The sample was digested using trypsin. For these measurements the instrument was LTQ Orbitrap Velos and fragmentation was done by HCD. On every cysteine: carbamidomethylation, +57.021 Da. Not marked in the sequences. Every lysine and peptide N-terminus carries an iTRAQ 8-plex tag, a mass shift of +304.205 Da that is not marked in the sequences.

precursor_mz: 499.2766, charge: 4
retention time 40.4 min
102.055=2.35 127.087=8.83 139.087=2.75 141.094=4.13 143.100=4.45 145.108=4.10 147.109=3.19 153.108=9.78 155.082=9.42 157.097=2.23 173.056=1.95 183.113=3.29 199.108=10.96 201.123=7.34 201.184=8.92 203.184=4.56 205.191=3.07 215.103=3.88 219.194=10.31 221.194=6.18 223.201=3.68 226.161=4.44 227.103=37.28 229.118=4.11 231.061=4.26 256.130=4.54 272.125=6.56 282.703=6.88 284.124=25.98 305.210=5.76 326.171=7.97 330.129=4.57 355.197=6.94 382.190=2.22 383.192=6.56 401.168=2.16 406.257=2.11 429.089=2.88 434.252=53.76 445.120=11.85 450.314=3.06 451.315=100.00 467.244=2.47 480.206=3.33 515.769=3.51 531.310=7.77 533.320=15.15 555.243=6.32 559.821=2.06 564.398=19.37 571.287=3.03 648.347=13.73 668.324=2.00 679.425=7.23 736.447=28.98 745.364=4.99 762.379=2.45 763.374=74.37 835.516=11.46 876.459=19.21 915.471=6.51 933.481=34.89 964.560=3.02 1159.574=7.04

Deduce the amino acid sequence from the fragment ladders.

The precursor ion at m/z 499.2766 carries charge 4+, so its neutral mass is 1993.077 Da.

y ladder, read from the C-terminal end, beginning with water plus a proton (19.018):
y1 451.315: +432.297 = K(+304.21)
y2 564.398: +113.083 = L/I
y3 679.425: +115.027 = D
y4 736.447: +57.022 = G
y5 835.516: +99.069 = V
y6 964.560: +129.044 = E
Subtracting the last y ion from MH+: 1029.52 = an unresolved gap

b series, read from the N-terminus, beginning at a proton (1.007):
b1 434.252: +433.245 = E with the terminal +304.21
b2 533.320: +99.068 = V
b3 648.347: +115.027 = D
b4 763.374: +115.027 = D
b5 876.459: +113.085 = L/I
b6 933.481: +57.022 = G
b8 1159.574: +226.093 = a gap that fits E + P (order open)

b 933.481 plus y 964.560 differs from the neutral mass plus two protons by 97.05 = P

Peptide match EVDDLGPEVGDIK; calc. mass 1993.083 Da. The ladders do not distinguish L from I.

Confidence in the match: high, 99%
Matched peaks: 102.055: imm. E, 127.087: internal GP-28, 155.082: internal GP, 157.097: internal VG, 173.056: internal GD, 199.108: internal PE-28, 201.123: internal DL-28, 215.103: internal VD, 226.161: y1^2+, 227.103: internal PE, 229.118: internal DL, 231.061: internal DD, 272.125: internal VGD, 282.703: y2^2+, 284.124: internal GPE, 305.210: tag ion, 326.171: internal PEV, 330.129: internal VDD, 383.192: internal DLGP, 401.168: internal DDLG, 406.257: a1, 434.252: b1, 451.315: y1, 531.310: y7^2+, 533.320: b2, 559.821: y8^2+, 564.398: y2, 648.347: b3, 679.425: y3, 736.447: y4, 745.364: b4-18, 763.374: b4, 835.516: y5, 876.459: b5, 915.471: b6-18, 933.481: b6, 964.560: y6, 1159.574: b8